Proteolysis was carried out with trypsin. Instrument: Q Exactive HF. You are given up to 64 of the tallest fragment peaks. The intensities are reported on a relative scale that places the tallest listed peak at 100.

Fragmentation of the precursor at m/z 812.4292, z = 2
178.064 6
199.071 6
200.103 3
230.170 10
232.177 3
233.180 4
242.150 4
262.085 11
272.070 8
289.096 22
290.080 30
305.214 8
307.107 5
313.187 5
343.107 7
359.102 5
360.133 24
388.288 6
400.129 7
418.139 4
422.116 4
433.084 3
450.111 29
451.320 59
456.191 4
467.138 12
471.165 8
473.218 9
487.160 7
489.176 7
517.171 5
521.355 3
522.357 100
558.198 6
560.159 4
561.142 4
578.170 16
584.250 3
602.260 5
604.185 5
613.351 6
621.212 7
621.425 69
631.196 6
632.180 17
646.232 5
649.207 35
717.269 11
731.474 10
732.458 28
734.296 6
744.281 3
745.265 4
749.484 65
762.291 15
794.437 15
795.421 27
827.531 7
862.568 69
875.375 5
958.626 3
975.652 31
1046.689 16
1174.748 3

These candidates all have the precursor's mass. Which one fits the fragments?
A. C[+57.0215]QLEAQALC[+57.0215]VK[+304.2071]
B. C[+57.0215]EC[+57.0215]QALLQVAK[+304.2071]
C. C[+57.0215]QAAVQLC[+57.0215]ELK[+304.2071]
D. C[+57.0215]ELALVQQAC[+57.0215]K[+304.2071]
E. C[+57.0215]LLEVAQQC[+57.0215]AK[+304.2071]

Option: B; peptide: C[+57.0215]EC[+57.0215]QALLQVAK[+304.2071]. The number of matched b and y ions is 3 for A, 14 for B, 3 for C, 2 for D and 2 for E.

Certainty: 99%
Annotation: {"451.32": "y1", "522.36": "y2", "621.43": "y3", "749.48": "y4", "862.57": "y5", "975.65": "y6", "1046.69": "y7", "1174.75": "y8", "290.08": "b2", "450.11": "b3", "578.17": "b4", "649.21": "b5", "762.29": "b6", "875.38": "b7", "731.47": "y4-H2O", "732.46": "y4-NH3", "958.63": "y6-NH3", "272.07": "b2-H2O", "560.16": "b4-H2O", "561.14": "b4-NH3", "631.20": "b5-H2O", "632.18": "b5-NH3", "744.28": "b6-H2O", "745.27": "b6-NH3", "262.09": "a2", "422.12": "a3", "621.21": "a5", "734.30": "a6", "200.10": "int(QA)", "242.15": "int(LQ)", "289.10": "int(C[+57.0215]Q)", "313.19": "int(QAL)", "360.13": "int(C[+57.0215]QA)", "400.13": "int(EC[+57.0215]Q-H2O)", "418.14": "int(EC[+57.0215]Q)", "473.22": "int(C[+57.0215]QAL)", "489.18": "int(EC[+57.0215]QA)", "305.21": "intact tag"}